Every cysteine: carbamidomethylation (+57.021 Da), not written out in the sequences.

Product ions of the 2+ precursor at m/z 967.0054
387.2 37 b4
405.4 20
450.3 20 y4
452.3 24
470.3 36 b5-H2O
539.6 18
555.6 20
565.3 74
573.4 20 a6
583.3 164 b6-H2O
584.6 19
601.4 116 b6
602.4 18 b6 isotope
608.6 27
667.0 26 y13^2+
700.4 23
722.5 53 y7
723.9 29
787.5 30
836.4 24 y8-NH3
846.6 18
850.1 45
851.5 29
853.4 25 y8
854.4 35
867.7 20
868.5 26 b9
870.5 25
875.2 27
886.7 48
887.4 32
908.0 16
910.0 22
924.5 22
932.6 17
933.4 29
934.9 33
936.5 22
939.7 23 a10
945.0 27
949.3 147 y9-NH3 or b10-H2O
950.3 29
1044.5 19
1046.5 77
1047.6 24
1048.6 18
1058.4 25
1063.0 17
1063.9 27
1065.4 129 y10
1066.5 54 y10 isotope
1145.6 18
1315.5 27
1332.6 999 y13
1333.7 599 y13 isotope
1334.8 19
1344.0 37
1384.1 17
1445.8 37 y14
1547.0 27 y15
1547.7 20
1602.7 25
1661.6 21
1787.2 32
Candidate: LGTDTIPGIVIMNGTSESK [99%]
PTMs: none | Source protein: Nucleoside hydrolase, putative (Tb07.26A24.720, Q57X73) | Taxon: Trypanosoma brucei | Neutral mass: 1931.996 Da | Stretches of unproven order: L1-D4, P7-I9, V10-I11, N13-T15, S16-K19

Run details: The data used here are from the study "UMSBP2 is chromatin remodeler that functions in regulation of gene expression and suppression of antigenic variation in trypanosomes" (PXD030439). Source organism: Trypanosoma brucei. Experimental condition: material: cell lysate; treatment: affinity pull-down with TbUMSBP2 bait; extract: high-salt eluate, SDS-PAGE gel band, tryptic digest. Proteins were proteolysed with trypsin. Setup: LTQ Orbitrap, CID. Fragment tolerance: 0.5 m/z.